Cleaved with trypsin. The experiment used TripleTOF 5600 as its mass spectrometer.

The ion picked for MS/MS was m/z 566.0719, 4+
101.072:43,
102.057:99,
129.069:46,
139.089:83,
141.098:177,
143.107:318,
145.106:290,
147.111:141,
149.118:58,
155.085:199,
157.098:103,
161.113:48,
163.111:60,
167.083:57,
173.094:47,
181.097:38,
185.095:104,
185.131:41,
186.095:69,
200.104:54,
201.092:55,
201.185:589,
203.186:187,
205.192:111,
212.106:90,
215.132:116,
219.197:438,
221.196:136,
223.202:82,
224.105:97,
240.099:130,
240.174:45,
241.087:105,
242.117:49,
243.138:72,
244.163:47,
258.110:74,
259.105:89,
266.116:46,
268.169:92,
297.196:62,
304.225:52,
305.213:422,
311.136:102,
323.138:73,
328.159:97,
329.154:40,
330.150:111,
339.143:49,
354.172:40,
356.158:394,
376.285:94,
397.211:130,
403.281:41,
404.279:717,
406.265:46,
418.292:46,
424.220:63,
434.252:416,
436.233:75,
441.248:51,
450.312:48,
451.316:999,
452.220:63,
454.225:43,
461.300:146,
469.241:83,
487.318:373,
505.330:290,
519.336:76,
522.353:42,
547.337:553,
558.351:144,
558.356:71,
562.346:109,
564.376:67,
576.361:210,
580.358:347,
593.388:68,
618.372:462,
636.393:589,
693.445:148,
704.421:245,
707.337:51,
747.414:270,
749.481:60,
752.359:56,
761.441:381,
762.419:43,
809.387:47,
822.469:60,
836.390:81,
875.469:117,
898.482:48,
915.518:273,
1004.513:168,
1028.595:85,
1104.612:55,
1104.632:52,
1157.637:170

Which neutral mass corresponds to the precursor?
2260.258 Da, found by subtracting 1.00728 from the m/z and multiplying the difference by 4.

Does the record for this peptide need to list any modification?
Yes, report an iTRAQ 8-plex tag on the N-terminus and an iTRAQ 8-plex tag on K17.

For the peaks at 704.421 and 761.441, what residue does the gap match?
Between the peaks lies a gap of 57.020, matching glycine (G), for which the residue mass is 57.021.

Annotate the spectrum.
Imm-Q (101.072); whole tag (305.213); int AQGP (354.172); a1 (376.285); b1 (404.279); y1 (451.316); int PSGNI (469.241); b2-H2O (487.318); b2 (505.330); b3-H2O (558.356); b3 (576.361); y3 (636.393); b4 (704.421); y4 (749.481); b5 (761.441); b7-NH3 (898.482); b7 (915.518); b8 (1028.595); y8 (1104.632); b9 (1157.637)

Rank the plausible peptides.
[iTRAQ8plex]-VTAQGPGLEPSGNIANK[iTRAQ8plex]
Conf.: almost certain, 99%

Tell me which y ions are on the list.
y1, y3, y4 and y8.